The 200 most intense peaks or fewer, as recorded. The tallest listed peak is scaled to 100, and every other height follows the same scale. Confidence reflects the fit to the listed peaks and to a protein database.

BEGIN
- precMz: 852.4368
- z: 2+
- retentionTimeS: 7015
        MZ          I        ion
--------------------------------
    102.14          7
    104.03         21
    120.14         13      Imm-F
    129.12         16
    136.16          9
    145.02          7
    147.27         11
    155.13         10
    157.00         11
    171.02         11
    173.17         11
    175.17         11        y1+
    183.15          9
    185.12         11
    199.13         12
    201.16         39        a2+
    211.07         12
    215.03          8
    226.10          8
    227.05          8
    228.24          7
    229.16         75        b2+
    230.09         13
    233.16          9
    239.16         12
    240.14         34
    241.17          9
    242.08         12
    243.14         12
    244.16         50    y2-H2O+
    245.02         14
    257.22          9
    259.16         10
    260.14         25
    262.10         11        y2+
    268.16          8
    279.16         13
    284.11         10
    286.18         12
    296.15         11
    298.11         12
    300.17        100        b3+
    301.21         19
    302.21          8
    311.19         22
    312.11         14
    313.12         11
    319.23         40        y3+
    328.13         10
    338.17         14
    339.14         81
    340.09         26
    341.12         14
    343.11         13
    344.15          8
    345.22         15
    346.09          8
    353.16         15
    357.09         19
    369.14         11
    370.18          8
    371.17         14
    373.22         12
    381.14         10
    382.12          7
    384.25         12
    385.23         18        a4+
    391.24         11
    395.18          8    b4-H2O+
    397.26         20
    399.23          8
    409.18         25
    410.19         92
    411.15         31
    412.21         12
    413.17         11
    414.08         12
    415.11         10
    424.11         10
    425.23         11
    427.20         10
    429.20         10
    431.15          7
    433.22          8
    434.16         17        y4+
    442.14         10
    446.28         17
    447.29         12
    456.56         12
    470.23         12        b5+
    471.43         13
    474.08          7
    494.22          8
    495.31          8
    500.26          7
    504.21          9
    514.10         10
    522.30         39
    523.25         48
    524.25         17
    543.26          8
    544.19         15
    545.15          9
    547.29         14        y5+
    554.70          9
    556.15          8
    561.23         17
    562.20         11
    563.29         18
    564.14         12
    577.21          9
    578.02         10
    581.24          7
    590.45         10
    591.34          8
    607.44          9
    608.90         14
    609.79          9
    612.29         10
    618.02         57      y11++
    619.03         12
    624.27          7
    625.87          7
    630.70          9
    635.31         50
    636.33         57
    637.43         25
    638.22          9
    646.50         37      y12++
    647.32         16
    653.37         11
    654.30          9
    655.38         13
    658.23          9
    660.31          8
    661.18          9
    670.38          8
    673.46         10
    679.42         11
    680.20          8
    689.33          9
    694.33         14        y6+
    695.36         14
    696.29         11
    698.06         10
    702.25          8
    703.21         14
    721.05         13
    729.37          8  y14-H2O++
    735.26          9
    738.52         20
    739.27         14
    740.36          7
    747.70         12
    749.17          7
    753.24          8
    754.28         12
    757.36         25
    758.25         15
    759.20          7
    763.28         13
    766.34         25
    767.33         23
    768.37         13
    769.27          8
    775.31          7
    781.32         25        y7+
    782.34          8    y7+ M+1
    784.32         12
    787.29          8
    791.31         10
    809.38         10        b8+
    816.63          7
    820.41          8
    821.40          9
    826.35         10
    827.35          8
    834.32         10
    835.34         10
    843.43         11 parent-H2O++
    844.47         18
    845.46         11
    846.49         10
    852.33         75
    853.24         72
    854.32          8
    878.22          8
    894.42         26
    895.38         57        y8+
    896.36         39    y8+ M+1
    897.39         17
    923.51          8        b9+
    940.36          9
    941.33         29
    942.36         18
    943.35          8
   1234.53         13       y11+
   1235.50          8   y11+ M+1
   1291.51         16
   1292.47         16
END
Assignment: VEALGPLENSFLDGSR (99%)
Modifications: none
Molecular formula: C74H118N20O26
Calculated mass: 1702.8526 Da
Matched intensity: 22%
Bonds covered: 12 of 15
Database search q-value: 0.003
Cleavage: one end was not made by the enzyme
Order not shown by the fragments: V1-E2, P6-E8

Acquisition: Digest: trypsin. Peptides were fragmented with HCD. Low-resolution MS/MS; allow 0.5 m/z on fragment masses.